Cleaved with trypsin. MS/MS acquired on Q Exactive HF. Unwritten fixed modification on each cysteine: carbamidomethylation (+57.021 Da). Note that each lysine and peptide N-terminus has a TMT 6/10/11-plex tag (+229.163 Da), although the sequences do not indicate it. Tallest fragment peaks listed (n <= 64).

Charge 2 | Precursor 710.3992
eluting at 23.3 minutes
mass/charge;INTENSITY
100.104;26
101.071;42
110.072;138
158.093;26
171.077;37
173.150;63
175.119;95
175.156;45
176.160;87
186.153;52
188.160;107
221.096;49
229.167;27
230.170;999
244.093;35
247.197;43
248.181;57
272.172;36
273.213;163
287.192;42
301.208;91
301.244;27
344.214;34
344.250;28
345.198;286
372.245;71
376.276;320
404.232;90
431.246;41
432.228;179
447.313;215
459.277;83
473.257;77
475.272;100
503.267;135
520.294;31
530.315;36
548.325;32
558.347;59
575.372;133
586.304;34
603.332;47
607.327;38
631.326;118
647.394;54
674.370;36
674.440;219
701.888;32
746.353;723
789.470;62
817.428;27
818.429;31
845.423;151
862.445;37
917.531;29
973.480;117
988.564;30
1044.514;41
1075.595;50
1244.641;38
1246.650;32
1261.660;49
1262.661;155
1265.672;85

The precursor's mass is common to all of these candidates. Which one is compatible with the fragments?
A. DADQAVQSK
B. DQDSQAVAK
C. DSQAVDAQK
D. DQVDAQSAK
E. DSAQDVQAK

Best fit: E
b and y ions matched to peaks: 4 for A, 7 for B, 10 for C, 7 for D and 16 for E.

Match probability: 99%
Fragment assignments:
y(1)+ 376.276
y(2)+ 447.313
y(3)+ 575.372
y(4)+ 674.440
y(5)+ 789.470
y(6)+ 917.531
y(7)+ 988.564
y(8)+ 1075.595
b(1)+ 345.198
b(2)+ 432.228
b(3)+ 503.267
b(4)+ 631.326
b(5)+ 746.353
b(6)+ 845.423
b(7)+ 973.480
b(8)+ 1044.514
y(3)-NH3+ 558.347
a(2)+ 404.232
a(3)+ 475.272
a(4)+ 603.332
a(6)+ 817.428
p-NH3++ 701.888
QD internal 244.093
Q immonium 101.071
tag ion 230.170